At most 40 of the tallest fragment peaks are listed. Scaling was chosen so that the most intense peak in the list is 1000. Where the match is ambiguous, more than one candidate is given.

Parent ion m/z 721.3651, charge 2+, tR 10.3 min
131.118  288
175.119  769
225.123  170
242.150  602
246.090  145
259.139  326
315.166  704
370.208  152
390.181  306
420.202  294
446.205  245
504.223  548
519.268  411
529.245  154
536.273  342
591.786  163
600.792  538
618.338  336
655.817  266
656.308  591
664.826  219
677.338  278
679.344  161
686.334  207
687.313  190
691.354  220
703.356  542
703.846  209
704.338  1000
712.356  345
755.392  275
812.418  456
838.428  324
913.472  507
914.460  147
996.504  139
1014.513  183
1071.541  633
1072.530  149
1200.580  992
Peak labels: 175.119 y1; 420.202 y3; 519.268 y4; 618.338 y5; 755.392 y6; 812.418 y7; 913.472 y8; 1014.513 y9; 1071.541 y10; 536.273 y10(2+); 1200.580 y11; 600.792 y11(2+); 664.826 y12(2+); 242.150 b2; 996.504 y9-H2O; 591.786 y11-H2O(2+); 655.817 y12-H2O(2+); 656.308 y12-NH3(2+); 225.123 b2-NH3; 712.356 prec-H2O(2+); 246.090 int C(pam)A
Top candidate: LQEGTTGHVVC(pam)AR
Assignment confidence: 0.75
Measured neutral mass: 1440.716 Da

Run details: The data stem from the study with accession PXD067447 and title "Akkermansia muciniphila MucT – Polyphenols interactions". The origin of the sample is Akkermansia muciniphila ATCC BAA-835. Conditions of this sample: strain: MucT (ATCC BAA-835); material: cells; medium: basal medium; treatment: vehicle control; time: 21 h. The peptides come from proteins digested with trypsin. Mass spectrometer: Orbitrap Exploris 480. Fragmentation method: HCD.